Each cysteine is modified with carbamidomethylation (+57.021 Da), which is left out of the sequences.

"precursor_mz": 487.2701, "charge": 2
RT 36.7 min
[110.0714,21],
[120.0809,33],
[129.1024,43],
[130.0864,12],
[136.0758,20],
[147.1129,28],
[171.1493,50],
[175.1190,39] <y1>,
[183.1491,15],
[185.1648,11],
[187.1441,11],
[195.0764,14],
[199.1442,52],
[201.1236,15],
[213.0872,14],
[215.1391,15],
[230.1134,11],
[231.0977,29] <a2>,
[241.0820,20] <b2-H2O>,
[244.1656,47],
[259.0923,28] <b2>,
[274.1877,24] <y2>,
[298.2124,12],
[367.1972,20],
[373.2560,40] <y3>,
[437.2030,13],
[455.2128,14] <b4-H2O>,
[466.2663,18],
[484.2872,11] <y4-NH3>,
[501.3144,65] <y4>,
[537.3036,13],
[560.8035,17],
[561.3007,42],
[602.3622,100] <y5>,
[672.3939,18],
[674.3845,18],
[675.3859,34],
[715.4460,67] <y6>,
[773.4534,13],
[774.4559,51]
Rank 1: EELTQVVR [0.99]
Error: +1.7 ppm
Explained intensity: 39%
Bonds covered: 6 of 7
Order taken from the database: none

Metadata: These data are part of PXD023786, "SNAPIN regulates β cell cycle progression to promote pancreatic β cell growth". The sample analysed here came from Mus musculus. Experimental condition: strain: Min6; material: pancreatic beta cell line cells; treatment: anti-Flag pull-down; extract: Flag immunoprecipitation eluate. Digestion was done with trypsin. Instrument: Orbitrap Fusion Lumos (fragmentation by HCD).